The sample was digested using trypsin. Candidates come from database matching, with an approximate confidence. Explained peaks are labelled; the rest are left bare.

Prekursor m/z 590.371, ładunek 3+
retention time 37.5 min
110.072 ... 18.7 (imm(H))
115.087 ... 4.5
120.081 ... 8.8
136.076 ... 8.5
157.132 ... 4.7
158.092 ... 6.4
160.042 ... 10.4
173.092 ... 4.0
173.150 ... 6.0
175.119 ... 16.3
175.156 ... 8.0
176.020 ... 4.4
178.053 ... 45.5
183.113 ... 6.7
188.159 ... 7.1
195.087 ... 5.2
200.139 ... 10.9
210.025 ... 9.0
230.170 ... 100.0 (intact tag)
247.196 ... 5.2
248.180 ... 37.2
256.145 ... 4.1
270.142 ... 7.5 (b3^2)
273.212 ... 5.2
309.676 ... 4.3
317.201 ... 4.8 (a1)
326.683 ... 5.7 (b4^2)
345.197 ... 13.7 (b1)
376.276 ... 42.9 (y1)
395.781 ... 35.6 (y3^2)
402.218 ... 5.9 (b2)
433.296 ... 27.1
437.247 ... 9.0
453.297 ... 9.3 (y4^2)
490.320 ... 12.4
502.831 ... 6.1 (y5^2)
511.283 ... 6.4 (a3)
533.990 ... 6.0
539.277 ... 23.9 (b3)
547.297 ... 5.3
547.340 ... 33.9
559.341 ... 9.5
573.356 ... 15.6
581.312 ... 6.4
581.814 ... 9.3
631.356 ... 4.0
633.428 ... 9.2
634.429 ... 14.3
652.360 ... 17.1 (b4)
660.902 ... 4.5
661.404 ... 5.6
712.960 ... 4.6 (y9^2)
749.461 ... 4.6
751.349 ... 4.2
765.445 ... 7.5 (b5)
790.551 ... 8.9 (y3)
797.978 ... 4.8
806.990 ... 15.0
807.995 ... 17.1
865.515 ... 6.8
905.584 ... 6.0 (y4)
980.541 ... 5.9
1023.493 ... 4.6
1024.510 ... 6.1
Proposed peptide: [TMT6plex]-DGHLIVN[Deamidated]GK[TMT6plex]K[TMT6plex] - high
PTMs: a TMT 6/10/11-plex tag on the N-terminus, deamidation on N7, a TMT 6/10/11-plex tag on K9 and a TMT 6/10/11-plex tag on K10 | Theoretical neutral mass: 1768.0816 Da | Backbone bonds with an ion: 8 of 9 | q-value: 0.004 | Neutral mass: 1768.091 Da